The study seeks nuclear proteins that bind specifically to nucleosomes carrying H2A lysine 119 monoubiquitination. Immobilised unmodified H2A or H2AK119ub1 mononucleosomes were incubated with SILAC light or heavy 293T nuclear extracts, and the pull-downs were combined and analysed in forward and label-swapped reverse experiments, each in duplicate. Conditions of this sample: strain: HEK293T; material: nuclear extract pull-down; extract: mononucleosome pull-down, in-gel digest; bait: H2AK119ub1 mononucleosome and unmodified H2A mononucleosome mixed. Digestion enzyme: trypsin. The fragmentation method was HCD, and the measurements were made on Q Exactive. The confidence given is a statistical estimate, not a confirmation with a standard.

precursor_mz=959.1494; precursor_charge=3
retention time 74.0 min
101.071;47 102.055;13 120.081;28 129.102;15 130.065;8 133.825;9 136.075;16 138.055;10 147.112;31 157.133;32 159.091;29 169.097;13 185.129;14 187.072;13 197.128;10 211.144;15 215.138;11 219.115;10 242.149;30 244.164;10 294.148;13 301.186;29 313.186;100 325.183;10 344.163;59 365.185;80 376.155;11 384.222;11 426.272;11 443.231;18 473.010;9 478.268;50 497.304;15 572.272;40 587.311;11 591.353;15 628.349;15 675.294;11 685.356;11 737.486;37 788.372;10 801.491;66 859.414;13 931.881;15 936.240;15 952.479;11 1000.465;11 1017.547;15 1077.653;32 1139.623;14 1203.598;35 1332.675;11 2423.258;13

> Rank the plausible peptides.
ALQIAMC[+57.0215]APVM[+15.9949]VELEGETDPLLIAM[+15.9949]K - confident, 99%

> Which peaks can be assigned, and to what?
313.19 [b3], 365.19 [y3], 801.49 [y7], 344.16 [int. PVM[+15.9949]], 478.27 [y4], 101.07 [imm Q], 572.27 [int. PVM[+15.9949]VE], 737.49 [y7-CH4SO], 157.13 [a2], 147.11 [y1], 242.15 [int. LQ], 301.19 [y3-CH4SO], 443.23 [int. PVM[+15.9949]V], 129.10 [y1-H2O], 211.14 [int. PL], 497.30 [b5], 591.35 [y5], 628.35 [b6], 185.13 [b2], 1139.62 [y11-CH4SO], 187.07 [int. EG], 102.06 [imm E], 859.41 [b8], 294.15 [y2], 169.10 [int. AP], 685.36 [int. PVM[+15.9949]VEL], 426.27 [b4], 1332.68 [y12], 376.16 [int. M[+15.9949]VE], 788.37 [b7], 197.13 [int. PV]